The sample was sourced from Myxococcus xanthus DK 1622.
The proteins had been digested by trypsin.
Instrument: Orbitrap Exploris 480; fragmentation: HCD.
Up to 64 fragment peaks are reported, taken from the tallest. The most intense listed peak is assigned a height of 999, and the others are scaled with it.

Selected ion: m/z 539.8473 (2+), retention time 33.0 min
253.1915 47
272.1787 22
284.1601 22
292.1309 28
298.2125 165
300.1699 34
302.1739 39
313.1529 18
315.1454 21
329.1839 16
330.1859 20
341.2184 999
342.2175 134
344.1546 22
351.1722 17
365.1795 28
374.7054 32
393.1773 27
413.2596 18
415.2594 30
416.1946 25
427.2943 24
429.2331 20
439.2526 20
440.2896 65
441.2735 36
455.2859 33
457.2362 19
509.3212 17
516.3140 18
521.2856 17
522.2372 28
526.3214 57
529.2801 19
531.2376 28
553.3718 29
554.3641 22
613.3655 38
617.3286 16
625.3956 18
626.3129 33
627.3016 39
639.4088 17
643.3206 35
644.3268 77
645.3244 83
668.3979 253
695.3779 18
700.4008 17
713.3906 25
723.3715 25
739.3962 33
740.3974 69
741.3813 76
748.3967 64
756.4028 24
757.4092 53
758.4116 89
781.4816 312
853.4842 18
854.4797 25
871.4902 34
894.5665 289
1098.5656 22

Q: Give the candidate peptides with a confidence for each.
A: ALLLDIVPPK
Certainty: high
Not ruled out: none

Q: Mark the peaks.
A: y3 = 341.2184, y4 = 440.2896, y5 = 553.3718, y6 = 668.3979, y7 = 781.4816, y8 = 894.5665, b3 = 298.2125, b5 = 526.3214, b6 = 639.4088, int. LDIV = 441.2735, int. LLLD = 455.2859